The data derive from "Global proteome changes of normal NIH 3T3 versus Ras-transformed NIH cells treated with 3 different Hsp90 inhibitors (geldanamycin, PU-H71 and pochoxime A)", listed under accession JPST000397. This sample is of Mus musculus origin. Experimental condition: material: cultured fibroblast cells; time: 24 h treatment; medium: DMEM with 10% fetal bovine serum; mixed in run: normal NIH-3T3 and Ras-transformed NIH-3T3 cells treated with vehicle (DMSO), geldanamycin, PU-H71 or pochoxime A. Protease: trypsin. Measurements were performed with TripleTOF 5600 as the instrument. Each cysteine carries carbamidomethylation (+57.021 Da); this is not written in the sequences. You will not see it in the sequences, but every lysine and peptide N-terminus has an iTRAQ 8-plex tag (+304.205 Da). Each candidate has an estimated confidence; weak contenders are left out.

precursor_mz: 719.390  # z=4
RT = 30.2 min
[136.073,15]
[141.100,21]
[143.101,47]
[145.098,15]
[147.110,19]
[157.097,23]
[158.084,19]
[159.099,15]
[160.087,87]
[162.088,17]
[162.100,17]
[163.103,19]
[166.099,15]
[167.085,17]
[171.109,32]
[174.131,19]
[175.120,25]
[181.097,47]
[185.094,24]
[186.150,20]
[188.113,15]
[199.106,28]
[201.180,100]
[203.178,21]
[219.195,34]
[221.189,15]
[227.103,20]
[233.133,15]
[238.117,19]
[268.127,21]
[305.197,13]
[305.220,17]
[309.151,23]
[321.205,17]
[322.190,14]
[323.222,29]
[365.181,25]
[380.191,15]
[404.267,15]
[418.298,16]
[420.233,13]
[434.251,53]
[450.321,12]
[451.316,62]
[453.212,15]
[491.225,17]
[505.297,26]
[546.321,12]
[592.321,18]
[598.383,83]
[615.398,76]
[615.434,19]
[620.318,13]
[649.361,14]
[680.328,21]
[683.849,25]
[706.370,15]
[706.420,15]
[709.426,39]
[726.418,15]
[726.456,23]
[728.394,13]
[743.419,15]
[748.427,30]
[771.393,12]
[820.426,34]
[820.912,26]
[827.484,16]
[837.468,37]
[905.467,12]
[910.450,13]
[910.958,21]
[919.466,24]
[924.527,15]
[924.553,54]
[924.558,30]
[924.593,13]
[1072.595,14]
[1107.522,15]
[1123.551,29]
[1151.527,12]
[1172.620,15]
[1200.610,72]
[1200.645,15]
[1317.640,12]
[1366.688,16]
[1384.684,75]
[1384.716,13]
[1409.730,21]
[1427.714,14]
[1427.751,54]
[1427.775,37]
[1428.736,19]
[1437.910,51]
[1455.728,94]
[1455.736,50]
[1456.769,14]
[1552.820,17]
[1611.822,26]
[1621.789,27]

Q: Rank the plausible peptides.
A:
* EASRPPEEPSAPSPTLPTQFK (0.99)

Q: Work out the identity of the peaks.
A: y2 at 598.383, b8 at 1200.610, y1 at 451.316, y5 at 924.553, a11 at 1427.751, b1 at 434.251, b11 at 1455.736, y3-NH3 at 709.426, b13^2 at 820.426, b4 at 748.427, b13-H2O at 1621.789, b2 at 505.297, b10-H2O^2 at 683.849, b15^2 at 919.466, y3 at 726.456, b15-NH3^2 at 910.958, b3 at 592.321, b12 at 1552.820, b10-H2O at 1366.688, y4 at 827.484, b6-H2O at 924.527, a8 at 1172.620, b10 at 1384.716, b15-H2O^2 at 910.450

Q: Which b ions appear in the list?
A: b1, b2, b3, b4, b8, b10, b11, b12, b13 and b15.

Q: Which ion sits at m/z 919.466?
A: m/z 919.466 is labelled b15^2, which refers to the first 15 residues (EASRPPEEPSAPSPT), charge 2+.